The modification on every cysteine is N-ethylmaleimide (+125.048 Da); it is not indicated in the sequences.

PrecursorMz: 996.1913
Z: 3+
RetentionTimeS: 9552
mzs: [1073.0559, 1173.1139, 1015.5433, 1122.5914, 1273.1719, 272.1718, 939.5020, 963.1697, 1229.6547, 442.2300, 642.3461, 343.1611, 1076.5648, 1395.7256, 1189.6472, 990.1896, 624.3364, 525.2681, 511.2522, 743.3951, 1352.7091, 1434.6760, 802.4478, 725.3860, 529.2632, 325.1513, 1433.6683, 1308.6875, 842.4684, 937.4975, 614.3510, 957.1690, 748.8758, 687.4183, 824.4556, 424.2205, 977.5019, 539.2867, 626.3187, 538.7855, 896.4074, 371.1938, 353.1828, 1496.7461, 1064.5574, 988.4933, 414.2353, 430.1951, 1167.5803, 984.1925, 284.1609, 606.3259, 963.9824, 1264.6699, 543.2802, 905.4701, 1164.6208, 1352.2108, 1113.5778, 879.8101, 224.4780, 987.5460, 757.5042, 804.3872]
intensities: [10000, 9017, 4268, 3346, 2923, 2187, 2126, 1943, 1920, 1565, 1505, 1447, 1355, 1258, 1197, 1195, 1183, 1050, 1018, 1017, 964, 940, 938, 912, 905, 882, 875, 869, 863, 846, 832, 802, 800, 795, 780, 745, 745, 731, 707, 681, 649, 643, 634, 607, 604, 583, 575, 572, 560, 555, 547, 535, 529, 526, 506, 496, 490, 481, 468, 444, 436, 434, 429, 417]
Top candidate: VPSSASITVN[Deamidated]GVSQQLEVLHHDNTVVVR (0.98)
Mods: deamidation on N10
Intensity explained: 79%
Bonds covered: 16 of 27
From protein: Glucosidase II subunit alpha (GCS2alpha, Q7KMM4)
Residues: 880-907
Species: Drosophila melanogaster
Fragment annotation: b3 (284.1609), internal-PSSA (343.1611), b4-H2O (353.1828), b4 (371.1938), a5 (414.2353), b5-H2O (424.2205), internal-DNTV (430.1951), b5 (442.2300), b6-H2O (511.2522), b6 (529.2632), y9^2 (538.7855), y9^2 iso1 (539.2867), internal-PSSASI (543.2802), a7 (614.3510), b7-H2O (624.3364), b7 (642.3461), y6 (687.4183), b8-H2O (725.3860), b8 (743.3951), y7 (802.4478), b9-H2O (824.4556), b9 (842.4684), y16^2 (937.4975), y8 (939.5020), y27^3 (963.1697), parent-H2O^3 (990.1896), y18^2 (1015.5433), y19^2 (1073.0559), y9 (1076.5648), b12 (1113.5778), y20^2 (1122.5914), y21^2 (1173.1139), y10 (1189.6472), y22^2 (1229.6547), y23-NH3^2 (1264.6699), y23^2 (1273.1719), y24^2 (1308.6875), y25^2 (1352.2108), y25^2 iso1 (1352.7091), y26^2 (1395.7256)

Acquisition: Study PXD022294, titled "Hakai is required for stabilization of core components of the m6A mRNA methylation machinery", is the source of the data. The sample is from Drosophila melanogaster. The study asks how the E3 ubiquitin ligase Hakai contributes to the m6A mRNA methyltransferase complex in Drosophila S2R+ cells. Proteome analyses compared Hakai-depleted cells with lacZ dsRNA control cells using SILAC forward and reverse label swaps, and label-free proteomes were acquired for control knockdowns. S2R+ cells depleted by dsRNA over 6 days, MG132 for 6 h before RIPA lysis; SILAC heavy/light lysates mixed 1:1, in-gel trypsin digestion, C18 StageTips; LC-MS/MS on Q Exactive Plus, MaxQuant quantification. Sample conditions: strain: S2R+; material: cells; genotype: control knockdown (lacZ dsRNA). Proteins were proteolysed with trypsin. The instrument in this experiment was Q Exactive Plus; ions were fragmented by HCD.